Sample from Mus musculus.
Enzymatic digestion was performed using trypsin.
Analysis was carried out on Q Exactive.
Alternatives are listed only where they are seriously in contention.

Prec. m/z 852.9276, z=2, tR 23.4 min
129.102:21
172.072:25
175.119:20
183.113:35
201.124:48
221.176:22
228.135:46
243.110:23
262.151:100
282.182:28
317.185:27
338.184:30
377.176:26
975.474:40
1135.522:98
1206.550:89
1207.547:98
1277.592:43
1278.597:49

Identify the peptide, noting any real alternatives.
VTVQAAC[Carbamidomethyl]GNSVLQDSR
Estimated confidence: high, 99%
Other possibilities: none

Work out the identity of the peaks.
172.072 int GN; 175.119 y1; 183.113 b2-H2O; 201.124 b2; 228.135 int VQ; 262.151 y2; 282.182 b3-H2O; 377.176 y3; 975.474 y9; 1135.522 y10; 1206.550 y11; 1207.547 y11 M+1; 1277.592 y12; 1278.597 y12 M+1

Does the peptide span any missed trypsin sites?
There are none.

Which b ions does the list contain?
b2.